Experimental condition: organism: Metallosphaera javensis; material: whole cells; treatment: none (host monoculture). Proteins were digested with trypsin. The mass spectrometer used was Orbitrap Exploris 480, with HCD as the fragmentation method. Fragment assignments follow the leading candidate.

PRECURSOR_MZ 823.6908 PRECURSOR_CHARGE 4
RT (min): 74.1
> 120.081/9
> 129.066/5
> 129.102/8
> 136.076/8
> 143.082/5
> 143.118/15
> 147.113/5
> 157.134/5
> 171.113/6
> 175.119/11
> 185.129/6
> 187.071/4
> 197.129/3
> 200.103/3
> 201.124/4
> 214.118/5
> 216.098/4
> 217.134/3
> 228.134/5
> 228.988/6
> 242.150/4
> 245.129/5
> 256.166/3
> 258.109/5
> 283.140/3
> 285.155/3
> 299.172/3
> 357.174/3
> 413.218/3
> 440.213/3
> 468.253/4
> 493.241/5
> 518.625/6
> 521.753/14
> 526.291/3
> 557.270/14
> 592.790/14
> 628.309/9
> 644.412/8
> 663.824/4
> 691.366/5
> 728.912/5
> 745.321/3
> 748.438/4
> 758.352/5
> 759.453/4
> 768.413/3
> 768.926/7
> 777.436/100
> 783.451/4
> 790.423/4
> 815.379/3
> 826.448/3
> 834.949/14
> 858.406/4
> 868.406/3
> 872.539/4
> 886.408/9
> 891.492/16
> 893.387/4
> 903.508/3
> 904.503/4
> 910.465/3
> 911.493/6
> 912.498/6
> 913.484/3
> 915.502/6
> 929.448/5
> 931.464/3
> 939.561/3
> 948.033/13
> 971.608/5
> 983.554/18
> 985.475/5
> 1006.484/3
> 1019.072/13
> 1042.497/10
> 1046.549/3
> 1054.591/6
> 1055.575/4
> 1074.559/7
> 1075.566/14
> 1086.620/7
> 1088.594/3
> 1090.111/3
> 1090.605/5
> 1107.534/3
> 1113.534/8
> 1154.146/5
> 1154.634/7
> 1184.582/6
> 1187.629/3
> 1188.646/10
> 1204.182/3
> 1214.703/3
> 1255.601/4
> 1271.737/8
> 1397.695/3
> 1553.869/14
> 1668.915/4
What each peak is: y1 +R at 175.119 | y5 at 644.412 | y9 at 1086.620 | y10 +K at 1214.703 | y11 +G at 1271.737 | y13²⁺ +GQ at 728.912 | y14 +P at 1553.869 | y14²⁺ at 777.436 | y14³⁺ at 518.625 | y15 +D at 1668.915 | y15²⁺ at 834.949 | y16²⁺ +L at 891.492 | y17²⁺ +I at 948.033 | y18²⁺ +A at 983.554 | y19²⁺ +A at 1019.072 | y20²⁺ +A at 1054.591 | y21²⁺ +A at 1090.111 | y23²⁺ +GA at 1154.146 | b2 +GI at 171.113 | b3 +G at 228.134 | b4 +E at 357.174 | b8 at 758.352 | b9 +Q at 886.408 | b10 +V at 985.475 | b11 +G at 1042.497 | b12 +A at 1113.534 | b13 +A at 1184.582 | b14 +A at 1255.601 | b16 +AA at 1397.695 | y14-NH3²⁺ at 768.926 | y15-NH3²⁺ at 826.448 | b9-H2O at 868.406 | a2 at 143.118 | int GA at 129.066 | int AA at 143.082 | int AI-CO at 157.134 | int AI at 185.129 | int GE at 187.071 | int GAA at 200.103 | int AAA at 214.118 | int LQ at 242.150 | int AAI at 256.166 | int GEA at 258.109 | int PGQ at 283.140 | int QVG at 285.155 | int GLQ at 299.172 | y21²⁺ 13C at 1090.605
Call: GIGEAC[+57.0215]GLQVGAAAAAILDPGQGKDVLDEVIKR
Match confidence: firm, 99%
Molecular formula: C141H239N41O47S | Calculated monoisotopic mass: 3290.7293 Da | Share of listed intensity explained: 60% | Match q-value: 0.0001